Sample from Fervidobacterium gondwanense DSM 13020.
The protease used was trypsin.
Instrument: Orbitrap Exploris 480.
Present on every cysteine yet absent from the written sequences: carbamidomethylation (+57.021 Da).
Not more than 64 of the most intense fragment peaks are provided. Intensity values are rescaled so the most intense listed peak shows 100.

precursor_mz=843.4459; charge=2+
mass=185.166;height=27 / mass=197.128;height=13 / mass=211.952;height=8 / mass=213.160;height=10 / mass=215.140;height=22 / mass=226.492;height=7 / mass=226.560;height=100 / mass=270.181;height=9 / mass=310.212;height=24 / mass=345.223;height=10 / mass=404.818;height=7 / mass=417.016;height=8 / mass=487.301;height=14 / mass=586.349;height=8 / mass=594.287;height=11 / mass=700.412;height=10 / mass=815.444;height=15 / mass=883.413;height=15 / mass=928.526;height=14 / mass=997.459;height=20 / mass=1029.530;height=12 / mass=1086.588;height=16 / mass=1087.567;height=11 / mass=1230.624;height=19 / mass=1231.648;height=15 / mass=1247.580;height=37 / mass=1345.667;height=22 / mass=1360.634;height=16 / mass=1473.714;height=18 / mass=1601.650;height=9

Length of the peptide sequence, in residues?
18 residues in total.

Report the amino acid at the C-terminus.
R, arginine.

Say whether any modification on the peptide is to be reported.
No.

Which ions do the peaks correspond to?
  185.17 a2
  213.16 b2
  270.18 b3
  345.22 y3
  487.30 y5
  700.41 y7
  815.44 y8
  928.53 y9
  1086.59 y11
  1230.62 y13
  1345.67 y14
  1473.71 y16

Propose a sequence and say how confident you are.
VLGADGSGTLDNVAAGIR, almost certain, 99%
Probably mixed in: ITILSYNSTTGNFEK (2+), giving b2 215.14, y5 594.29, y8 883.41, y9 997.46, y12 1360.63